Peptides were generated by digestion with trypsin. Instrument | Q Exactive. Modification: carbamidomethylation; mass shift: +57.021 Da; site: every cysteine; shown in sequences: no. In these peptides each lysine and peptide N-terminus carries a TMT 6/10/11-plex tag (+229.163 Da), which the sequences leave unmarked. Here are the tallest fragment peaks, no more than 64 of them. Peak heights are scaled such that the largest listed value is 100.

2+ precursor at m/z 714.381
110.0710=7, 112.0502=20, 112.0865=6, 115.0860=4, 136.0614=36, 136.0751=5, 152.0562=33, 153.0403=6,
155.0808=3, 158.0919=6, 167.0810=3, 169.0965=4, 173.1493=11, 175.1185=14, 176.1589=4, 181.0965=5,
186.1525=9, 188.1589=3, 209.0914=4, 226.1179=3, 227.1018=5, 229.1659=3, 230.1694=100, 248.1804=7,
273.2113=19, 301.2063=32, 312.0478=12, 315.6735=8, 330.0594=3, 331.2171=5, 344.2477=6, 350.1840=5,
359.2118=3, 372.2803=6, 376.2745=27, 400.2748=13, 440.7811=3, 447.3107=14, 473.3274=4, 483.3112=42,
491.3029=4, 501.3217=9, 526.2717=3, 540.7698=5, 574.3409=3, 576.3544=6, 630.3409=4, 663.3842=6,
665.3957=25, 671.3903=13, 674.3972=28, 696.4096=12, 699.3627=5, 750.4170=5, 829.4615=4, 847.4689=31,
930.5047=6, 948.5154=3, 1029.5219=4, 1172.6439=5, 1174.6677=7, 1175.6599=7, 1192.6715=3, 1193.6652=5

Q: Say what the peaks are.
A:
y1 +K 376.2745
y2 +A 447.3107
y3 +E 576.3544
y4 +S 663.3842
y5 +S 750.4170
y6 +P 847.4689
b1 +A 301.2063
b2 +V 400.2748
y6-H2O 829.4615
y7-H3PO4 930.5047
b3-H3PO4 483.3112
a1 273.2113
a2 372.2803
precursor-H3PO4++ 665.3957
whole tag 230.1694

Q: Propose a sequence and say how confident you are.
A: AVT[+79.9663]PSSEAK
ID confidence: 0.99

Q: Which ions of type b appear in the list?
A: b1 and b2.

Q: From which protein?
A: Ataxin-2 (ATXN2, Q99700), residues 739 to 747.